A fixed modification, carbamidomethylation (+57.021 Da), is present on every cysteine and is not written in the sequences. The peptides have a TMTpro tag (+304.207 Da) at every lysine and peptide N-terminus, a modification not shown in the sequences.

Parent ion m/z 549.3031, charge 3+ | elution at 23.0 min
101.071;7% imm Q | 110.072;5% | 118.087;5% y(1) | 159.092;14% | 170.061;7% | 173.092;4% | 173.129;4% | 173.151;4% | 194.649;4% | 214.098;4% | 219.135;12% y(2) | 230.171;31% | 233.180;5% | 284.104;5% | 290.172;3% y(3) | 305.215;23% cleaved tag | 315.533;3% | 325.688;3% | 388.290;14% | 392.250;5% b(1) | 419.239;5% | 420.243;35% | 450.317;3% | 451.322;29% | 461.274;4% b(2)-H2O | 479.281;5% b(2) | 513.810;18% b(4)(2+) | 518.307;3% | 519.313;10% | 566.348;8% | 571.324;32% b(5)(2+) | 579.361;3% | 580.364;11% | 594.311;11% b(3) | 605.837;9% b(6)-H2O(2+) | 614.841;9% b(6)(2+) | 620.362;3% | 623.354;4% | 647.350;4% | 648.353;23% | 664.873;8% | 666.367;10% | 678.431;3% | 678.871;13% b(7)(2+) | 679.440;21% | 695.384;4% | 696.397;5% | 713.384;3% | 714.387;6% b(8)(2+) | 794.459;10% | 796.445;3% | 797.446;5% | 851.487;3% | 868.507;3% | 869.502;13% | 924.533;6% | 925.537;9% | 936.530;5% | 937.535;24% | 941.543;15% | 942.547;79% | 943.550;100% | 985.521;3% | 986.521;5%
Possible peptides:
1. SSDKDSQATV	confident, 99%
Mods: only the fixed ones; Elemental formula: C56[13C]14H118N14[15N]4O26; Monoisotopic mass: 1644.8816 Da; Mass error: +3.6 ppm; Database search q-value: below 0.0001; Source protein: Solute carrier family 23 member 2 (Slc23a2, Q9EPR4); Residues: 639-648; Taxon: Mus musculus; Precursor neutral mass: 1644.887 Da; Order taken from the database: none

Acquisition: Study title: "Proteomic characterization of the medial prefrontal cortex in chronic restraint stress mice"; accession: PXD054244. In terms of species, the sample is from Mus musculus. The sample: material: medial prefrontal cortex. Peptides were generated by digestion with trypsin. Acquired on Orbitrap Fusion Lumos.